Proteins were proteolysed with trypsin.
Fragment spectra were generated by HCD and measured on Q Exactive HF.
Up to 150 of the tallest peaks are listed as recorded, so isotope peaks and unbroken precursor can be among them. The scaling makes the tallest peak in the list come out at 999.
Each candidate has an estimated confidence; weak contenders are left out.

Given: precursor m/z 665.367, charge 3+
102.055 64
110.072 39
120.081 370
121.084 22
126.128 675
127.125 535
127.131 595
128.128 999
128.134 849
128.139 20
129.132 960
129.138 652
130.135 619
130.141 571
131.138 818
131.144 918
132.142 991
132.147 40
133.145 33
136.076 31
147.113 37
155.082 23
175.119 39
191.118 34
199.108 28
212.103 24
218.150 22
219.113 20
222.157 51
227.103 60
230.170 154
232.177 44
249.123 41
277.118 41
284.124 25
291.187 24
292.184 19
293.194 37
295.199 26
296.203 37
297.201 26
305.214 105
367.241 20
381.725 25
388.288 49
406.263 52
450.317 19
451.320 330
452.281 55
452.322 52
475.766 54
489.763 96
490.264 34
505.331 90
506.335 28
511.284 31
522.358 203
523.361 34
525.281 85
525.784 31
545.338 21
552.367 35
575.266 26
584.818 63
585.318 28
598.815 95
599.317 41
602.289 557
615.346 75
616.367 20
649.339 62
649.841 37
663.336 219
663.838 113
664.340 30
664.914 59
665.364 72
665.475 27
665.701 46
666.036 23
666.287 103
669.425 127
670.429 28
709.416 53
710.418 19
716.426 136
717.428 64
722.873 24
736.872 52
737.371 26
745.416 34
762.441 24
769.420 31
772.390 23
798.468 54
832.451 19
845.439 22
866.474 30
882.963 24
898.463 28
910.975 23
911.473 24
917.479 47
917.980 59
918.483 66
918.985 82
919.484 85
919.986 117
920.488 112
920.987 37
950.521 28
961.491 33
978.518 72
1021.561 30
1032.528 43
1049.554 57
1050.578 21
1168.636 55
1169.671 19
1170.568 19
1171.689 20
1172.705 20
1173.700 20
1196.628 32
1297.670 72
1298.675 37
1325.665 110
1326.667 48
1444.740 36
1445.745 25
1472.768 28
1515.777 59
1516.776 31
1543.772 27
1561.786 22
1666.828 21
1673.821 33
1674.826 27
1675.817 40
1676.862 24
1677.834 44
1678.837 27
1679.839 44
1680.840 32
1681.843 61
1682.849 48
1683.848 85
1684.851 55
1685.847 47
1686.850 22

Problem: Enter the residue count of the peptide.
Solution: 12 residues in total.

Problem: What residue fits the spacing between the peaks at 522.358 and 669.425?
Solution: The two peaks differ by 147.067; this matches phenylalanine (F), residue mass 147.068.

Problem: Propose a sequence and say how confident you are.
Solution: (tmtpro)-TRAESEAFEFAK(tmtpro)
Estimated probability: 99%
Close rivals: none

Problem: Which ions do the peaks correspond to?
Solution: imm. E (102.055), imm. F (120.081), imm. F 13C (121.084), tag reporter (126.128), tag reporter (127.125), tag reporter (127.131), tag reporter (128.128), tag reporter (128.134), tag reporter (128.139), tag reporter (129.132), tag reporter (129.138), tag reporter (130.135), tag reporter (130.141), tag reporter (131.138), tag reporter (131.144), tag reporter (132.142), tag reporter (132.147), tag reporter (133.145), whole tag (305.214), b4^2 (381.725), b1 (406.263), y1 (451.320), y1 13C (452.322), b6^2 (489.763), b6^2 13C (490.264), y2-17 (505.331), y2-17 13C (506.335), y2 (522.358), y2 13C (523.361), b7^2 (525.281), b7^2 13C (525.784), b2-17 (545.338), b8^2 (598.815), b8^2 13C (599.317), b9^2 (663.336), b9^2 13C (663.838), b9^2 13C2 (664.340), precursor^3 (665.364), precursor^3 13C (665.701), precursor^3 13C2 (666.036), y3 (669.425), y3 13C (670.429), b10^2 (736.872), b10^2 13C (737.371), b4-17 (745.416), b4 (762.441), b11^2 (772.390), y4 (798.468), b5-17 (832.451), a6 (950.521), b6-17 (961.491), b6 (978.518), a7 (1021.561), b7-17 (1032.528), b7 (1049.554), a8 (1168.636), b8 (1196.628), a9 (1297.670), a9 13C (1298.675), b9 (1325.665), b9 13C (1326.667), a11 (1515.777), a11 13C (1516.776), b11 (1543.772)

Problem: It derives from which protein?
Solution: NAD(P)-binding Rossmann-fold superfamily protein (CRL1, O22809), residues 167 to 178 (shared; other genes: 3).

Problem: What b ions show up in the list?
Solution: b1, b4, b6, b7, b8, b9, b10 and b11.

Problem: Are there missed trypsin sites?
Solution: Uncut after R2; total 1.

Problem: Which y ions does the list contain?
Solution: y1, y2, y3 and y4.